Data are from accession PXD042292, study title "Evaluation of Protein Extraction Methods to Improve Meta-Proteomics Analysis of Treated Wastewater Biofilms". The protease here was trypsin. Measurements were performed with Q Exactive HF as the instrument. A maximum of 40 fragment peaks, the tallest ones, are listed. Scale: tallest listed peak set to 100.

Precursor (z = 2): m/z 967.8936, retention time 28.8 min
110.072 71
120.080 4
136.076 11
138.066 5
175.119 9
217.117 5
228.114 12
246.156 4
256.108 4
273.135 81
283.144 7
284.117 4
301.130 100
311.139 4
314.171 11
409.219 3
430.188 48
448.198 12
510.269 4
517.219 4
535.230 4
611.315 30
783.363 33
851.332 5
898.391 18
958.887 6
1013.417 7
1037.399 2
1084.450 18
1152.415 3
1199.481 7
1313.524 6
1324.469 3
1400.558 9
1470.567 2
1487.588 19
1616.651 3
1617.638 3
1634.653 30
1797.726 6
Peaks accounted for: 301.130 is b2, 273.135 is a2, 110.072 is imm(H), 430.188 is b3-H2O, 783.363 is y7, 1634.653 is y15, 611.315 is y5, 1487.588 is y14, 1084.450 is y10, 898.391 is y8, 448.198 is b3, 136.076 is imm(Y), 175.119 is y1, 1400.558 is y13, 1013.417 is y9, 283.144 is internal YF-CO, 1199.481 is y11, 1797.726 is y16, 958.887 is parent-H2O++, 1313.524 is y12, 851.332 is b7, 120.080 is imm(F), 517.219 is b4-H2O, 246.156 is y2, 510.269 is y4, 311.139 is internal YF, 535.230 is b4, 1152.415 is b10, 1617.638 is y15-NH3, 409.219 is y3, 1616.651 is y15-H2O, 1324.469 is b12, 1037.399 is b9, 1470.567 is y14-NH3
Possible peptides:
1) HYFSSNDADDGDTTYAR | 0.99
Theoretical neutral mass: 1933.7715 Da
Mass error: +0.6 ppm
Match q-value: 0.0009